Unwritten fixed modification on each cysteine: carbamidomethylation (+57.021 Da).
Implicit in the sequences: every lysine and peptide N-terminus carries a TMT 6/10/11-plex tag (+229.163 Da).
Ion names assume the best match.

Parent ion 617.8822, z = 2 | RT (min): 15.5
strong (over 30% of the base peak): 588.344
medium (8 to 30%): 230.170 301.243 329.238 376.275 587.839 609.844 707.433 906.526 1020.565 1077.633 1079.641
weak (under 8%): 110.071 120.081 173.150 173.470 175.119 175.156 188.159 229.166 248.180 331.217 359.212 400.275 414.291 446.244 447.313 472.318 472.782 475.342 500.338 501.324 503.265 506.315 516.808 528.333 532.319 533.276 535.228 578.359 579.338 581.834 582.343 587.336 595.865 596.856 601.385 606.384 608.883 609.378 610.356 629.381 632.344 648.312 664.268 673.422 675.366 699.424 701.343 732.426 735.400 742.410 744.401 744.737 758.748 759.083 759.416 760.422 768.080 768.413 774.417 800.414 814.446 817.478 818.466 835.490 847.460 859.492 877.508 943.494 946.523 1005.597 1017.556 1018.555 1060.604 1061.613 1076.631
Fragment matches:
* 376.275 = y1 +K
* 475.342 = y2 +V
* 606.384 = y3 +M
* 707.433 = y4 +T
* 835.490 = y5 +Q
* 906.526 = y6 +A
* 329.238 = b1 +V
* 400.275 = b2 +A
* 528.333 = b3 +Q
* 629.381 = b4 +T
* 760.422 = b5 +M
* 859.492 = b6 +V
* 817.478 = y5-H2O
* 818.466 = y5-NH3
* 742.410 = b5-H2O
* 301.243 = a1
* 500.338 = a3
* 601.385 = a4
* 732.426 = a5
* 608.883 = parent-H2O++
* 230.170 = tag ion
Rank 1: VAQTMVK
Probability correct: 0.99
PTMs: only the fixed ones | Theoretical neutral mass: 1233.7521 Da | Matched intensity: 34% | Cleavages seen: 6 of 6 | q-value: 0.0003

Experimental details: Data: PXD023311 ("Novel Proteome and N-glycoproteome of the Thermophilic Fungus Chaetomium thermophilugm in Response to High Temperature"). The sample material stems from Thermochaetoides thermophila. Sample details: strain: CGMCC 3.17990; material: mycelium; medium: CCM medium; time: 3 days growth; temperature: 30, 50 and 55 °C mixed in one TMT set; fraction: 1. Digested with trypsin. MS/MS on Q Exactive Plus, fragmentation by HCD.